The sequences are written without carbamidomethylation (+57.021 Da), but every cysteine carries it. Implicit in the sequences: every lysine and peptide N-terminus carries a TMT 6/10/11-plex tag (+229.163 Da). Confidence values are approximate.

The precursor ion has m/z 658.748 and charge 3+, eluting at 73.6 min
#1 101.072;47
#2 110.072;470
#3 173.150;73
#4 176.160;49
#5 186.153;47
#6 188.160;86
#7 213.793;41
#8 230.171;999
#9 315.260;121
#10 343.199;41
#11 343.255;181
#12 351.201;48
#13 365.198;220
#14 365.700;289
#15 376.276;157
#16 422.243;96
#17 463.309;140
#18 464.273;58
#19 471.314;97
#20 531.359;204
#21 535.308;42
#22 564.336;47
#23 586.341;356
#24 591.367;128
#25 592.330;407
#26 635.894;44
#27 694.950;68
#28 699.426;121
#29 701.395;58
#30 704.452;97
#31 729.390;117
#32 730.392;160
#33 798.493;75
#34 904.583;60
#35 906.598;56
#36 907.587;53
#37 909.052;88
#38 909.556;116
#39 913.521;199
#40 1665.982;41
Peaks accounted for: 230.17: intact tag | 586.34: b(3) | 531.36: y(5)++ | 913.52: b(6) | 343.26: b(1) | 376.28: y(1) | 463.31: y(2) | 591.37: y(3) | 315.26: a(1) | 699.43: b(4) | 704.45: y(4) | 471.31: b(2) | 798.49: b(5) | 694.95: y(8)++ | 101.07: immonium Q | 635.89: b(7)++
Interpretation: LQDLVDKLQSK
Chance of being right: 99%
Calculated monoisotopic mass: 1973.2130 Da
Backbone bonds with an ion: 10 of 10
Taxon: Mus musculus
Observed mass: 1973.222 Da
Order not fixed by the main ion series: none

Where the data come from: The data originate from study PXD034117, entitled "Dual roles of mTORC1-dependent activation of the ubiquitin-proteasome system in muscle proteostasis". The sample is from Mus musculus. The sample: material: skeletal muscle. Proteolysis: trypsin. Instrument | Q Exactive HF.